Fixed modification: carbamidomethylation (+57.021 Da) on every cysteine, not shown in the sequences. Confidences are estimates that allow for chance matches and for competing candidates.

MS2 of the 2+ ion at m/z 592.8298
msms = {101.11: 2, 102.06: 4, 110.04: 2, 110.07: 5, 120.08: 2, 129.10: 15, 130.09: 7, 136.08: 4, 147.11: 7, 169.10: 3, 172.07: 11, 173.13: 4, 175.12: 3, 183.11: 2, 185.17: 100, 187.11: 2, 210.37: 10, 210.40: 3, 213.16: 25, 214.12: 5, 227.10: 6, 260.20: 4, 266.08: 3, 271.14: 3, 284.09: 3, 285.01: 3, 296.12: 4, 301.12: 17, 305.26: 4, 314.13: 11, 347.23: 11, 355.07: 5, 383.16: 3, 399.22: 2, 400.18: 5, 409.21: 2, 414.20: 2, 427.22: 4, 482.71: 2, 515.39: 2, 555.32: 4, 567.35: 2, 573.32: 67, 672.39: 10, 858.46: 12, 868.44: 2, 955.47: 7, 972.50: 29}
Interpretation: IVNGEVPESLK - 0.99
Modified residues: none | Chemical formula: C52H89N13O18 | Precursor mass error: +0.2 ppm | Matched intensity: 83% | Bonds covered: 7 of 10 | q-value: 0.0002 | Residues the ladder does not order: I1-V2, G4-E5, P7-E8
Labelled peaks:
- 101.11: imm. K
- 102.06: imm. E
- 129.10: y1-H2O
- 130.09: y1-NH3
- 147.11: y1
- 172.07: int(NG)
- 185.17: a2
- 213.16: b2
- 214.12: int(VN)
- 227.10: int(PE)
- 260.20: y2
- 296.12: int(PES-H2O)
- 301.12: int(NGE)
- 314.13: int(PES)
- 347.23: y3
- 400.18: int(VNGE)
- 427.22: int(PESL)
- 555.32: y5-H2O
- 573.32: y5
- 672.39: y6
- 858.46: y8
- 955.47: y9-NH3
- 972.50: y9

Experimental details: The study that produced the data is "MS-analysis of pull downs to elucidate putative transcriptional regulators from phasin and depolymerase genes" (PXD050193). The sample analysed here came from Cupriavidus necator H16. For digestion, trypsin was used. Mass spectrometer: Q Exactive HF. Multiply charged fragments may be listed at their singly charged m/z, since the data were charge-deconvoluted.